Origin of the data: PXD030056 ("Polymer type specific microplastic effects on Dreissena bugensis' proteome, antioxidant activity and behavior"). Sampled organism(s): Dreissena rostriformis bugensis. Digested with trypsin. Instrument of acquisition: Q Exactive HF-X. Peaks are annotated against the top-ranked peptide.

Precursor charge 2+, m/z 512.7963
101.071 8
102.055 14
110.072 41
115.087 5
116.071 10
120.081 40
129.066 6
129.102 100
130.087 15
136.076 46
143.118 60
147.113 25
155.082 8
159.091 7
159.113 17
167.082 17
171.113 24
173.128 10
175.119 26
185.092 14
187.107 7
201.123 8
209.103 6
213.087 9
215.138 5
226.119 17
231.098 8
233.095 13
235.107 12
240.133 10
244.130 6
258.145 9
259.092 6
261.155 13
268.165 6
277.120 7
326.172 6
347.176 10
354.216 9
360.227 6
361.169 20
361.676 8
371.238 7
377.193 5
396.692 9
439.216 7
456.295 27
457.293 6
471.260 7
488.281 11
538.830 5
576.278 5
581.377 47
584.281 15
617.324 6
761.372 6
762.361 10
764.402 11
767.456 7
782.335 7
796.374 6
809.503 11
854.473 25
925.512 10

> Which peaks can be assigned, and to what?
immonium E = 102.055, a2+ = 143.118, b2+ = 171.113, y1+ = 175.119, b3-H2O+ = 240.133, b3+ = 258.145, y3-NH3+ = 354.216, y3+ = 371.238, y5+ = 581.377, y8+ = 854.473, y9+ = 925.512

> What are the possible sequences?
VASGEPLPVR
Estimated confidence: high

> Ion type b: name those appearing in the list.
b2 and b3.

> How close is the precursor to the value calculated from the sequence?
Calculated m/z 512.7929 implies an error of +6.6 ppm.

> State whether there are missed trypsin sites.
No.